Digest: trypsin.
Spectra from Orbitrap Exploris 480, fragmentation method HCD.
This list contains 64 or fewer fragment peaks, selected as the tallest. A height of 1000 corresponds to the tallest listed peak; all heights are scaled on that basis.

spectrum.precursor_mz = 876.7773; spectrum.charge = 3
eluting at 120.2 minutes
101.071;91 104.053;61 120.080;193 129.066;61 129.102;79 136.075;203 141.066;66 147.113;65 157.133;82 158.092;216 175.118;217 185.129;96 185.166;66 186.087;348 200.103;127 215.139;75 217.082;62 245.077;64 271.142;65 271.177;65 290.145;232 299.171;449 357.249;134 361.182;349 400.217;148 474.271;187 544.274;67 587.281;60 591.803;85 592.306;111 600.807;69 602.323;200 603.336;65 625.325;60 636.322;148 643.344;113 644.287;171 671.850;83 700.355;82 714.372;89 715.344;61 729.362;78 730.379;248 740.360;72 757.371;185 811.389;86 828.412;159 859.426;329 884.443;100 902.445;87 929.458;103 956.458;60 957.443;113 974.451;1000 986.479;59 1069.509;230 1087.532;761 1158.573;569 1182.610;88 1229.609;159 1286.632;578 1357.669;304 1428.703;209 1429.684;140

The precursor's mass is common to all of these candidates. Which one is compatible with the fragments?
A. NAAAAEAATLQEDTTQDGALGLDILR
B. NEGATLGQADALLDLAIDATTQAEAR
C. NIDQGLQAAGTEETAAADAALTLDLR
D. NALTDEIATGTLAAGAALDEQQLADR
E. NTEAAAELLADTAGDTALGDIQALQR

NALTDEIATGTLAAGAALDEQQLADR, candidate D. Matched b and y ion counts: 3 for A, 2 for B, 3 for C, 23 for D and 1 for E.

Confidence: 99%
Fragment annotation: 101.071 is imm. Q; 129.066 is internal-AG; 157.133 is internal-AL-CO; 158.092 is a2; 175.118 is y1; 185.129 is internal-AL; 186.087 is b2; 200.103 is internal-AAG; 215.139 is internal-LT; 217.082 is internal-TD; 245.077 is internal-DE; 271.177 is a3; 290.145 is y2; 299.171 is b3; 361.182 is y3; 400.217 is b4; 474.271 is y4; 544.274 is y9 2+; 602.323 is y5; 644.287 is b6; 730.379 is y6; 757.371 is b7; 811.389 is b8-NH3; 828.412 is b8; 859.426 is y7; 929.458 is b9; 974.451 is y8; 986.479 is b10; 1069.509 is b11-H2O; 1087.532 is b11; 1158.573 is y10; 1182.610 is b12-H2O; 1229.609 is y11; 1286.632 is y12; 1357.669 is y13; 1428.703 is y14